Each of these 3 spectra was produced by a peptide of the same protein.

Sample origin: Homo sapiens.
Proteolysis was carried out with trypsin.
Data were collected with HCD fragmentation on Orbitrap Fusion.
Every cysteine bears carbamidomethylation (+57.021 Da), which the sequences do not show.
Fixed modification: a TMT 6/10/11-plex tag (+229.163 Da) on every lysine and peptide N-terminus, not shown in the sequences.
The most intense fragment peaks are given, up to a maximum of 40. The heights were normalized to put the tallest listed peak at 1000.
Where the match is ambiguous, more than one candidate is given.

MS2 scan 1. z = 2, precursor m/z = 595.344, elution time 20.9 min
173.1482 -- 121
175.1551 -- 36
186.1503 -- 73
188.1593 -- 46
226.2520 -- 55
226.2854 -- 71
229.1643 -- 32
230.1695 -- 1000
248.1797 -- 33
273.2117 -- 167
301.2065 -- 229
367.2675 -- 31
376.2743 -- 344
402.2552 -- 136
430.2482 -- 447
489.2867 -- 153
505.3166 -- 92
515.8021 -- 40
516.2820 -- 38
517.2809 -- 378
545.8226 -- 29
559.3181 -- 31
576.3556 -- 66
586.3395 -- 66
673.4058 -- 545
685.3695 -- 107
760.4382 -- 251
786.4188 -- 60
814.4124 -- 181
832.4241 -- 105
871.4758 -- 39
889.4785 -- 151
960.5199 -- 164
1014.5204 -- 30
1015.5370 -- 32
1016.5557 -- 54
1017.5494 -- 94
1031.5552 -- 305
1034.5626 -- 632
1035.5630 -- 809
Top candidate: AESPAEK
Match confidence: confident
Could also be: none
Peak identities: 230.1695: tag ion, 673.4058: y4, 430.2482: b2, 517.2809: b3, 376.2743: y1, 760.4382: y5, 301.2065: b1, 814.4124: b6, 273.2117: a1, 489.2867: a3, 889.4785: y6, 402.2552: a2, 685.3695: b5, 505.3166: y2, 576.3556: y3, 586.3395: precursor-H2O 2+, 786.4188: a6, 871.4758: y6-H2O

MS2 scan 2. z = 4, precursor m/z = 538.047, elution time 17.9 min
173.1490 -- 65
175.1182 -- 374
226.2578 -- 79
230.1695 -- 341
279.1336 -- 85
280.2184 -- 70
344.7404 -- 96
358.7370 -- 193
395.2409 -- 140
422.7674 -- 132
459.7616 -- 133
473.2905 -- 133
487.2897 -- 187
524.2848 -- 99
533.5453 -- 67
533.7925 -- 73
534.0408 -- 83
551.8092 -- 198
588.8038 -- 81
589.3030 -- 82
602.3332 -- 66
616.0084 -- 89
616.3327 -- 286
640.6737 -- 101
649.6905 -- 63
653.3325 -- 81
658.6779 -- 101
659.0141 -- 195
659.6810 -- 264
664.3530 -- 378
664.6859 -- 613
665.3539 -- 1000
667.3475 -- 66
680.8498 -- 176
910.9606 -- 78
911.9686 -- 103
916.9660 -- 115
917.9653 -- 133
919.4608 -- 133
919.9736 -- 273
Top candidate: KEQEEEEQKER
Match confidence: confident
Could also be: none
Peak identities: 175.1182: y1, 230.1695: tag ion, 616.3327: b6 2+, 551.8092: b5 2+, 659.0141: b10 3+, 358.7370: b2 2+, 487.2897: b4 2+, 680.8498: b7 2+, 395.2409: y4 2+, 459.7616: y5 2+, 422.7674: b3 2+, 524.2848: y6 2+, 616.0084: b9 3+, 534.0408: precursor-NH3 4+ isotope, 589.3030: y7 2+ isotope, 588.8038: y7 2+, 653.3325: y8 2+, 533.7925: precursor-NH3 4+, 533.5453: precursor-H2O 4+

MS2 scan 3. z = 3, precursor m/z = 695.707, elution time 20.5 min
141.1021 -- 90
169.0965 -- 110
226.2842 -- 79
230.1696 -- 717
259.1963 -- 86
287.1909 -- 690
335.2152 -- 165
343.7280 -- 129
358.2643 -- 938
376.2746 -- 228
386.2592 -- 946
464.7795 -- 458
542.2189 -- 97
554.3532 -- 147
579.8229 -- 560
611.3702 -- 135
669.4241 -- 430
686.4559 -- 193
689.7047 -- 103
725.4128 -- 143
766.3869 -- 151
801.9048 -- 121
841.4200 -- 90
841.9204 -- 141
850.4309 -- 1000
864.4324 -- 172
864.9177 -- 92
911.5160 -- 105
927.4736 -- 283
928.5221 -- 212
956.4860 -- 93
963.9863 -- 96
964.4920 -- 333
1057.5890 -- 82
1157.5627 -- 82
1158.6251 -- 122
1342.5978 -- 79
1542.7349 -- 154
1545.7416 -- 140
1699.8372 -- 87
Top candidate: GVPAGNSDTEGGQPGRK
Match confidence: confident
Could also be: none
Peak identities: 850.4309: y15 2+, 386.2592: b2, 358.2643: a2, 230.1696: tag ion, 287.1909: b1, 579.8229: y9 2+, 464.7795: y7 2+, 669.4241: y4-NH3, 927.4736: b8, 376.2746: y1, 686.4559: y4, 335.2152: y4-NH3 2+, 766.3869: y13 2+, 554.3532: b4, 725.4128: b6, 841.9204: y15-NH3 2+, 611.3702: b5, 343.7280: y4 2+, 801.9048: y14 2+, 169.0965: int PA, 911.5160: y7-NH3, 689.7047: precursor-H2O 3+, 542.2189: int PAGNSD, 841.4200: y15-H2O 2+, 141.1021: int PA-CO, 1699.8372: y15, 259.1963: a1, 1057.5890: y8, 1157.5627: b10

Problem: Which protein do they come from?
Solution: Apoptotic chromatin condensation inducer in the nucleus (ACIN1, Q9UKV3).

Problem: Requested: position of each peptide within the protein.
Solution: AESPAEK (488-494), GVPAGNSDTEGGQPGRK (832-848), KEQEEEEQKER (1253-1263).

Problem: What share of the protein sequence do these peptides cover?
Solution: In residues: 35 of 1341, or 3%.